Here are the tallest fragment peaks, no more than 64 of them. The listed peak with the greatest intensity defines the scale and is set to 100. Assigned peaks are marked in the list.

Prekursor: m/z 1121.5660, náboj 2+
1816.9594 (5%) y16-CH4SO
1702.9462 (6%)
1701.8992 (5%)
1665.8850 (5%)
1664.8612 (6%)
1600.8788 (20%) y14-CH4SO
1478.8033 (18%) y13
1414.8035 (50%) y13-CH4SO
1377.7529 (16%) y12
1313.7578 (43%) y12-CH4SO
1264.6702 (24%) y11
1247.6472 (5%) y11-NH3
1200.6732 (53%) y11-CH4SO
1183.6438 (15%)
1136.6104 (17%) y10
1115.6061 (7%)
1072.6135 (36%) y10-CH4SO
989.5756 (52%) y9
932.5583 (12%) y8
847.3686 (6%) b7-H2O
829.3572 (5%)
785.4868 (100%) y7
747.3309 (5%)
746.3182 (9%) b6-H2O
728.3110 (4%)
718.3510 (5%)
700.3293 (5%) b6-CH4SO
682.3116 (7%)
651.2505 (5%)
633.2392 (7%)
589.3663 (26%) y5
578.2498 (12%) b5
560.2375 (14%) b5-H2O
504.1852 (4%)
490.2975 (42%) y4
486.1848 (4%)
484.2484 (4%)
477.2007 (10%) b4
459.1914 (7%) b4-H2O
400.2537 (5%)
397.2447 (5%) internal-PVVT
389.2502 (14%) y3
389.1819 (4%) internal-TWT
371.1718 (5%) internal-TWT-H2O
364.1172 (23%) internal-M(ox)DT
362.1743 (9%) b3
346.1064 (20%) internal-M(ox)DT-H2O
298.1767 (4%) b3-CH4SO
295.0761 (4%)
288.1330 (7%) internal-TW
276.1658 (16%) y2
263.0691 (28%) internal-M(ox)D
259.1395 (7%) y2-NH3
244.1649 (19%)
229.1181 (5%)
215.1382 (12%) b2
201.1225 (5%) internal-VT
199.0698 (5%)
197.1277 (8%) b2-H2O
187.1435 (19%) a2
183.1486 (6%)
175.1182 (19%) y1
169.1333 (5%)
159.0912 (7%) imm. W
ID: TIM(ox)DTWTLQM(ox)GFPVVTITR [99%]
Theoretical neutral mass: 2241.1174 Da; Precursor error: +0.0 ppm; Intensity explained: 85%; Bond coverage: 16 of 18; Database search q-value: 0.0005

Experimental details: The protein sample was treated with trypsin for digestion. The measurements were made on Orbitrap Fusion Lumos.